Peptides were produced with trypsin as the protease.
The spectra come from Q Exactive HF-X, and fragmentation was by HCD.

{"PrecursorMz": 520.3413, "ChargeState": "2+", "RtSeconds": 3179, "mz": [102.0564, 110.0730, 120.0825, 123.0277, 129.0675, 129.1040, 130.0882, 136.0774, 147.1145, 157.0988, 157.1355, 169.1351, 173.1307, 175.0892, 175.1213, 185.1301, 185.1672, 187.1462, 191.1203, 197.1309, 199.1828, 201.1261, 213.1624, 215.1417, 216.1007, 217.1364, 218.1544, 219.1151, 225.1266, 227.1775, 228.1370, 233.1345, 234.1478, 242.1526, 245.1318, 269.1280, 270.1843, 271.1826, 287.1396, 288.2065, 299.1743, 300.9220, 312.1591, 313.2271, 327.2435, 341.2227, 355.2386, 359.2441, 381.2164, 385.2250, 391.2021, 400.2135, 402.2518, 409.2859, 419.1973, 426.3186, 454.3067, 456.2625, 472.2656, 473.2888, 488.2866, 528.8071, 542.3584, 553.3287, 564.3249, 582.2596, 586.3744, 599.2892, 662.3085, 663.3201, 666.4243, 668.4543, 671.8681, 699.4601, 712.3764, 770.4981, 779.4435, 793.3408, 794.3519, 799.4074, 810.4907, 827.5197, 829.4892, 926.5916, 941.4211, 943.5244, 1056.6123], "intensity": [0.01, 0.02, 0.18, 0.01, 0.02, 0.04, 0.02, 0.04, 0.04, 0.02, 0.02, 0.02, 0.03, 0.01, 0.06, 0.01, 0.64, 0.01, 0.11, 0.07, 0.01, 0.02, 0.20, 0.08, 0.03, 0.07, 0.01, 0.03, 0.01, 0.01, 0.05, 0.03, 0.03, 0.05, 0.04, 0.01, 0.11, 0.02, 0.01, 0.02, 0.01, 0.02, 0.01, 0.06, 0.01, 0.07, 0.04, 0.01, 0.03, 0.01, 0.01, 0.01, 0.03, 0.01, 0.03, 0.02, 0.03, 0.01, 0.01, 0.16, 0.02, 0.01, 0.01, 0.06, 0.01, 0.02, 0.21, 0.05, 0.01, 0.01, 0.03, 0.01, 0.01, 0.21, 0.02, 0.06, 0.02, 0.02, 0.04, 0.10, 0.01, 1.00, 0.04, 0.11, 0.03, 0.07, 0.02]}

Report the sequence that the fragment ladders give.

The precursor is at m/z 520.3413, its charge is 2+, and its neutral mass is 1038.668 Da.

y series (read from the C-terminus; start 19.018, water plus a proton):
y1 175.1213: +156.1035 = R
y2 288.2065: +113.0852 = L/I
y3 402.2518: +114.0453 = N
y4 473.2888: +71.0370 = A
y5 586.3744: +113.0856 = L/I
y6 699.4601: +113.0857 = L/I
y7 770.4981: +71.0380 = A
y8 827.5197: +57.0216 = G
y9 926.5916: +99.0719 = V
Step from the final y ion to the whole peptide (MH+): 113.08 = L/I

b ions, from the N-terminus, starting at a proton (1.007):
b2 213.1624: +212.1551 = a gap, perhaps L/I + V
b3 270.1843: +57.0219 = G
b4 341.2227: +71.0384 = A
b5 454.3067: +113.0840 = L/I

The sequence assigned to this spectrum is IVGALLANIR, and its computed mass is 1038.655 Da. The mass differences alone cannot distinguish L from I.

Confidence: 0.99
Ion assignments:
- 175.1213: y1
- 288.2065: y2
- 402.2518: y3
- 473.2888: y4
- 586.3744: y5
- 699.4601: y6
- 770.4981: y7
- 827.5197: y8
- 926.5916: y9
- 213.1624: b2
- 270.1843: b3
- 341.2227: b4
- 454.3067: b5
- 271.1826: y2-NH3
- 385.2250: y3-NH3
- 456.2625: y4-NH3
- 810.4907: y8-NH3
- 185.1672: a2
- 313.2271: a4
- 129.0675: internal GA
- 129.1040: internal VG-CO
- 157.0988: internal VG
- 157.1355: internal AL-CO
- 185.1301: internal AL
- 199.1828: internal LL-CO
- 227.1775: internal LL
- 228.1370: internal NI
- 242.1526: internal GAL
- 299.1743: internal LAN
- 355.2386: internal GALL
Likely interfering peptide: AFNTAINYLGHALR (3+), giving b2 219.1151, y3 359.2441, y5 553.3287, y8 943.5244, y9 1056.6123